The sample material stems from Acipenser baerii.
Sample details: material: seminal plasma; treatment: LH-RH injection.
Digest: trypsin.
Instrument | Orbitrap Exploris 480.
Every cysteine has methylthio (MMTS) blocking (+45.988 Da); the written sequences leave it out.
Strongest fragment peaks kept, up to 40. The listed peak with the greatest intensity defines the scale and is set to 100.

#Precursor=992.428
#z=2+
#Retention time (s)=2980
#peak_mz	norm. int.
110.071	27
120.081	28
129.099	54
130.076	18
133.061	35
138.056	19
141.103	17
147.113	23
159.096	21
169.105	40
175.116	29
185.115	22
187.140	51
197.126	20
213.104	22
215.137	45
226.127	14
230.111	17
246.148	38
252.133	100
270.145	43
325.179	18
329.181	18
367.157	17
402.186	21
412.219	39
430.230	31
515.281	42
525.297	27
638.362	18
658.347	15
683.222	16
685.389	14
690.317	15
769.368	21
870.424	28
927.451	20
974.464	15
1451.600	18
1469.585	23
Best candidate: LTNTIDETCSETDPATIN
P(correct): 0.90
Close rivals: none in contention
Modifications: only the fixed ones
Calculated monoisotopic mass: 1982.8449 Da
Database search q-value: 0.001
Termini: one end was not made by the enzyme
Order taken from the database: L1-T2, I5-D6, E7-D13, P14-T16
Annotated peaks:
ion	m/z
int PAT-H2O	252.133
b2+	215.137
int PAT	270.145
y5+	515.281
b4-H2O+	412.219
y2+	246.148
y1+	133.061
b4+	430.230
b8-H2O+	870.424
b5-H2O+	525.297
b13+	1469.585
b7-H2O+	769.368
b2-H2O+	197.126
b3+	329.181
b6+	658.347